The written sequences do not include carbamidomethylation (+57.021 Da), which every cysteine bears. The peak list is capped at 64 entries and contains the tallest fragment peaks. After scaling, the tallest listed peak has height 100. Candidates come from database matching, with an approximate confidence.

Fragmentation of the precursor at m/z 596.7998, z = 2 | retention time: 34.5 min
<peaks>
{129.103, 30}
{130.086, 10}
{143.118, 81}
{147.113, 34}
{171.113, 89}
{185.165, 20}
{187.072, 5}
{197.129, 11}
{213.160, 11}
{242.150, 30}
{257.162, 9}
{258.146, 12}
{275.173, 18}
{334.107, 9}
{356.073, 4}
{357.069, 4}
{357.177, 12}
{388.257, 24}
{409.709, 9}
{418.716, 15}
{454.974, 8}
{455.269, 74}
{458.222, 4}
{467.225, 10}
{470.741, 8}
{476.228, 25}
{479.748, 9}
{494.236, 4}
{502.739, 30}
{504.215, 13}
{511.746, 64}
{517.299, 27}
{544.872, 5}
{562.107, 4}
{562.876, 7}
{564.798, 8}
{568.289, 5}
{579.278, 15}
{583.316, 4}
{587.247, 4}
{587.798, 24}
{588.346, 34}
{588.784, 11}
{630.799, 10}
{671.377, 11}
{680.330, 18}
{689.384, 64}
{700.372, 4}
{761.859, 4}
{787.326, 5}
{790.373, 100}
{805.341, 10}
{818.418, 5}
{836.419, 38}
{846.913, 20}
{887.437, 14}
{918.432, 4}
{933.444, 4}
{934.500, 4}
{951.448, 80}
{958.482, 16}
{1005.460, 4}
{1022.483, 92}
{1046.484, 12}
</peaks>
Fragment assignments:
  129.103 y(1)-18
  130.086 y(1)-17
  143.118 a(2)
  147.113 y(1)
  171.113 b(2)
  187.072 internal AD
  242.150 b(3)
  257.162 y(2)-18
  258.146 y(2)-17
  275.173 y(2)
  334.107 internal ADM[Oxidation]
  357.177 b(4)
  388.257 y(3)
  409.709 y(7)-18(2+)
  418.716 y(7)(2+)
  467.225 y(8)-18(2+)
  476.228 y(8)(2+)
  479.748 y(9)-64(2+)
  502.739 y(9)-18(2+)
  504.215 b(5)
  511.746 y(9)(2+)
  517.299 y(4)
  564.798 precursor-64(2+)
  568.289 y(10)(2+)
  587.247 b(6)-18
  587.798 precursor-18(2+)
  671.377 y(6)-18
  689.384 y(6)
  787.326 b(8)-18
  805.341 b(8)
  836.419 y(7)
  918.432 b(9)
  933.444 y(8)-18
  951.448 y(8)
  958.482 y(9)-64
  1005.460 y(9)-17
  1022.483 y(9)
  1046.484 b(10)
Sequence: GLADM[Oxidation]TAELQK
How sure: confident
PTMs: oxidation on M5
Formula: C49H85N13O19S
Matched intensity: 70%
Bond coverage: 9 of 10
Order taken from the database: T6-A7

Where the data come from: The analysed material came from Homo sapiens. Fragmentation by HCD.